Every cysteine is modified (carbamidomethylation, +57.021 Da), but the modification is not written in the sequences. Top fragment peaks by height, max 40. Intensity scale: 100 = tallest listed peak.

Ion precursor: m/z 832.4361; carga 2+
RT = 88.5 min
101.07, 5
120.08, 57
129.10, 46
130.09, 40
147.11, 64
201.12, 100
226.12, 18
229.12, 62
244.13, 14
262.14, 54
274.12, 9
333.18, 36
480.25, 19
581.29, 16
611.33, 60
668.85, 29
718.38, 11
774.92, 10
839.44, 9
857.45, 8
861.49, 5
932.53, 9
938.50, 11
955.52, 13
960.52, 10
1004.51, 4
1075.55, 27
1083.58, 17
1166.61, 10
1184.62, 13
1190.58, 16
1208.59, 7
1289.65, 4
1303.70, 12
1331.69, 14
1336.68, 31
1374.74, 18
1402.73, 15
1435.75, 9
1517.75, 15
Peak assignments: 101.07 [imm(Q)] | 120.08 [imm(F)] | 129.10 [y1-H2O] | 130.09 [y1-NH3] | 147.11 [y1] | 201.12 [a2] | 229.12 [b2] | 244.13 [y2-H2O] | 262.14 [y2] | 333.18 [y3] | 480.25 [y4] | 581.29 [y5] | 611.33 [y11^2] | 668.85 [y12^2] | 718.38 [y13^2] | 774.92 [y14^2] | 938.50 [b9-NH3] | 955.52 [b9] | 1083.58 [b10] | 1166.61 [b11-H2O] | 1184.62 [b11] | 1303.70 [a12] | 1331.69 [b12] | 1336.68 [y12] | 1374.74 [a13] | 1402.73 [b13] | 1435.75 [y13] | 1517.75 [b14]
Peptide candidates: {"DIVN(deam)GLRSVQTFADK": 0.99}
Molecular formula: C72H118N20O25
Calculated monoisotopic mass: 1662.8577 Da
Share of listed intensity explained: 86%
Bond coverage: 10 of 14
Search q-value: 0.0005
Order taken from the database: G5-V9

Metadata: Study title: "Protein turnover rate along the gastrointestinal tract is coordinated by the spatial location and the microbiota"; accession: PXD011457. The origin of the sample is Mus musculus. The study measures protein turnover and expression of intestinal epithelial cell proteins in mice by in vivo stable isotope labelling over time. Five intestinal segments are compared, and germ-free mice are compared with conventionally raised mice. Experimental condition: fraction: SAX fraction pH 11. The protease here was trypsin. MS2 fragmentation method: HCD.